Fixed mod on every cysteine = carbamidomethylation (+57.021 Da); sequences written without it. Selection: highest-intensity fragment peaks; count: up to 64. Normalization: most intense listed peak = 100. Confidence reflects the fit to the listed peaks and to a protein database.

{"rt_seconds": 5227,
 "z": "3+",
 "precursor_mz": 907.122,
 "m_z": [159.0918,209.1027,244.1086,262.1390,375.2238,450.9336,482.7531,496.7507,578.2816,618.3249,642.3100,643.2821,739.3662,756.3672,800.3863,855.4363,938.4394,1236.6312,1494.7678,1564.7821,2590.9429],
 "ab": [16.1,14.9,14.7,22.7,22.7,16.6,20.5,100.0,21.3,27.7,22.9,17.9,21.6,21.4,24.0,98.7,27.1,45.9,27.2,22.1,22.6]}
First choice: AEAHFSLVHYAGTVDYNIIGWLDK
Estimated confidence: strong, 90%
Molecular formula: C127H183N31O36; Calculated monoisotopic mass: 2718.3442 Da; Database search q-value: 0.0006; Protein: Myosin-4 (Myh4, Q5SX39); Position in protein: 576-599; Protein's organism: Mus musculus
Identified fragments: y2+ +DK at 262.1390 | y3+ +L at 375.2238 | y5+ +GW at 618.3249 | y10+ at 1236.6312 | b6+ at 643.2821 | b7+ +L at 756.3672 | b8+ +V at 855.4363 | b9++ +H at 496.7507 | b10++ +Y at 578.2816 | b12++ +AG at 642.3100 | b17++ at 938.4394 | AH internal at 209.1027 | GW internal at 244.1086 | immonium W at 159.0918

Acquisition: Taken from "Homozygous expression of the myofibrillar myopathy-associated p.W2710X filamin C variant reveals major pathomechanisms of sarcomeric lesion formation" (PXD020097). The sample was sourced from Mus musculus. Experimental condition: material: soleus muscle fiber sarcoplasm, laser-microdissected; extract: tryptic digest. Cleaved with trypsin. Mass spectrometer used: Q Exactive.